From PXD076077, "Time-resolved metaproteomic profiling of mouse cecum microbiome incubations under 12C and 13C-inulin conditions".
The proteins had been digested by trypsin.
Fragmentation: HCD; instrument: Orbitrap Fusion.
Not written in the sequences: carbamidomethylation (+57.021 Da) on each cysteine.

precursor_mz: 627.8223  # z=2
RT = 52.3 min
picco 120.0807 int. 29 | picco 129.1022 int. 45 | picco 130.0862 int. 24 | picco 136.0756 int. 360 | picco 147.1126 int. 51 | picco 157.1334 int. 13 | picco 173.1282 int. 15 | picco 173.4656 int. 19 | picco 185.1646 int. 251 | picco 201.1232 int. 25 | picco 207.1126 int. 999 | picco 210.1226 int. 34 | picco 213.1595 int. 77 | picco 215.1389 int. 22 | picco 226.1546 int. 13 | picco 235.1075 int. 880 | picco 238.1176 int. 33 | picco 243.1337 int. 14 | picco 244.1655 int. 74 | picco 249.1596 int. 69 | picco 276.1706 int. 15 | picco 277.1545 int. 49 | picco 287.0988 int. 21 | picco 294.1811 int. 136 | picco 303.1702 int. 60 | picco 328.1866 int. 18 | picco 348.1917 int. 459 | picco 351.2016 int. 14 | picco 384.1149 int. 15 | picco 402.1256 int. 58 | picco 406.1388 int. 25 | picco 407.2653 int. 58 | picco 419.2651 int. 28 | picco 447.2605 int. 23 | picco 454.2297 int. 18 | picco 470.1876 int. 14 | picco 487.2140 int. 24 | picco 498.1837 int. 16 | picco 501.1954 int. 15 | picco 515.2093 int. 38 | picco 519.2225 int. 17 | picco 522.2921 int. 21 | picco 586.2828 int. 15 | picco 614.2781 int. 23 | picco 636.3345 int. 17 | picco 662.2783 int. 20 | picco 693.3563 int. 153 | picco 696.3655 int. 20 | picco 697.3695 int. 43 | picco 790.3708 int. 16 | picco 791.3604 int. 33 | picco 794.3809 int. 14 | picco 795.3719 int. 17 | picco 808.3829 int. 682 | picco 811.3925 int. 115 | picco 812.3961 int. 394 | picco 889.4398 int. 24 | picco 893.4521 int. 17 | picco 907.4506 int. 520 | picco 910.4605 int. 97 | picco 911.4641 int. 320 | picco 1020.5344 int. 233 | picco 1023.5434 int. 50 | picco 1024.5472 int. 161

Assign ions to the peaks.
147.1126: y1
294.1811: y2
407.2653: y3
522.2921: y4
636.3345: y5
693.3563: y6
808.3829: y7
907.4506: y8
454.2297: y8++
1020.5344: y9
235.1075: b2
348.1917: b3
447.2605: b4
129.1022: y1-H2O
130.0862: y1-NH3
276.1706: y2-H2O
277.1545: y2-NH3
790.3708: y7-H2O
791.3604: y7-NH3
889.4398: y8-H2O
207.1126: a2
419.2651: a4
185.1646: LV-CO internal
213.1595: LV internal
287.0988: N[+0.9840]GN internal
328.1866: LVN[+0.9840] internal
402.1256: N[+0.9840]GND internal
120.0807: F immonium
136.0756: Y immonium

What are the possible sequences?
AYLVN[+0.9840]GNDIFK - firm, 99%